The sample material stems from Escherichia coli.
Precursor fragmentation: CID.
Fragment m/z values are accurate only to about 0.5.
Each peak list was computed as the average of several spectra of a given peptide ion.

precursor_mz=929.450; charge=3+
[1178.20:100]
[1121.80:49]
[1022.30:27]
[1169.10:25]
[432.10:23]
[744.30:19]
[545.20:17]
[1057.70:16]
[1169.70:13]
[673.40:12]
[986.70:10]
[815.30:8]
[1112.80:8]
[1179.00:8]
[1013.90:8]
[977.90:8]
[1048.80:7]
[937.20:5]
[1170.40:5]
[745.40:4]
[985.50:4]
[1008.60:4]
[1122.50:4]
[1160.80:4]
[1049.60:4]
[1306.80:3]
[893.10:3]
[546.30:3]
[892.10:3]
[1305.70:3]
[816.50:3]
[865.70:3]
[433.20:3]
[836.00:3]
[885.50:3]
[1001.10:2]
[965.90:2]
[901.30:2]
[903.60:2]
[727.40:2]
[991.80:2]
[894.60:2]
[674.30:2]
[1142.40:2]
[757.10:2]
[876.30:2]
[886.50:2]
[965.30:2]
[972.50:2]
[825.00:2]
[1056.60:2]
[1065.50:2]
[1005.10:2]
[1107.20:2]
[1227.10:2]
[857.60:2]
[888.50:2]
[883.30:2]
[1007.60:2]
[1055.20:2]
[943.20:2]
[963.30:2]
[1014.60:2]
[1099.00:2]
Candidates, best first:
1. QFHEANNM(+15.99)TDALAALSAAVAAQLPC(+57.02)R, very likely
Calculated monoisotopic mass: 2785.3276 Da | Explained intensity: 70% | Bond coverage: 6 of 25 | Order not shown by the fragments: Q1-A17, A18-V19, P24-R26
Peak assignments: {"y3": 432.10, "y3 iso1": 433.20, "y4": 545.20, "y4 iso1": 546.30, "y5": 673.40, "y5 iso1": 674.30, "y6": 744.30, "y6 iso1": 745.40, "y7": 815.30, "b17^2": 901.30, "y9": 985.50, "b19^2": 986.70, "b20^2": 1022.30, "b21^2": 1057.70, "b22-H2O^2 or b22-NH3^2": 1112.80, "b22^2": 1121.80, "b23-H2O^2": 1169.10, "b23^2": 1178.20}